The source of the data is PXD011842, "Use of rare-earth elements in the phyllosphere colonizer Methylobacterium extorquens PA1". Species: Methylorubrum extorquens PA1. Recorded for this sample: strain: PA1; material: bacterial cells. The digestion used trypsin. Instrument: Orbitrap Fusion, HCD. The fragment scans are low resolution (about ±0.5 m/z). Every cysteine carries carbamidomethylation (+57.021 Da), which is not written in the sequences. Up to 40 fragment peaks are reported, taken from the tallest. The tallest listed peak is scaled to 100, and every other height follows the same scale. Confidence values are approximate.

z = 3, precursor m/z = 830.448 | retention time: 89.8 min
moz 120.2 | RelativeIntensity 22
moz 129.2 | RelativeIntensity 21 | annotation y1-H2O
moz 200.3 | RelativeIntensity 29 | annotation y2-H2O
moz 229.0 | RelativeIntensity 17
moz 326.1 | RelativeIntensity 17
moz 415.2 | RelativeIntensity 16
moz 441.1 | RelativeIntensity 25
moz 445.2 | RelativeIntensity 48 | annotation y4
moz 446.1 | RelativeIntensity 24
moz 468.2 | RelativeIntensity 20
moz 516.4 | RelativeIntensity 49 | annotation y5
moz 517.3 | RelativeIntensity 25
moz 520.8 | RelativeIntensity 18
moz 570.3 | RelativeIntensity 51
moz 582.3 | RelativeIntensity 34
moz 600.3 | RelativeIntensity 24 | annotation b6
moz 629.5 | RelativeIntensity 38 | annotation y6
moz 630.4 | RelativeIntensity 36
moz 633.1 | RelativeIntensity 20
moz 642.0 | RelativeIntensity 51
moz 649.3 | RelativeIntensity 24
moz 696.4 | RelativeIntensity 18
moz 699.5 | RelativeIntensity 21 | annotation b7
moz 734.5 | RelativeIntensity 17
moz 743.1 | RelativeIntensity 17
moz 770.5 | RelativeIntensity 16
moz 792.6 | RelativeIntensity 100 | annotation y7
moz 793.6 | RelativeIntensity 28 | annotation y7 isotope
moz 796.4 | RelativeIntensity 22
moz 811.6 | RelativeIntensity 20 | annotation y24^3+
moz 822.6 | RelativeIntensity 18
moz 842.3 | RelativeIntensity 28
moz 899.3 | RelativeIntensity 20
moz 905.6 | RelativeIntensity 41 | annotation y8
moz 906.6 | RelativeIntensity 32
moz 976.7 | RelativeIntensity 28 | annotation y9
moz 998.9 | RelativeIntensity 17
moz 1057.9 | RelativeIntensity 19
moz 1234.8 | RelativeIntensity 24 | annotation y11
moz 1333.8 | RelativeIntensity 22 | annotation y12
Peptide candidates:
1. GKDVTVVGGGNTAVEEALYLANLAK: probable
Molecular formula: C109H181N29O37; Calculated mass: 2488.3173 Da; Share of listed intensity explained: 44%; Cleavages seen: 11 of 24; From protein: Thioredoxin reductase (trxB, A0A1S1P1D4); Residues: 146-170; Species: Methylorubrum extorquens; Neutral mass: 2488.322 Da; Order taken from the database: K2-V6, G8-A13, N22-K25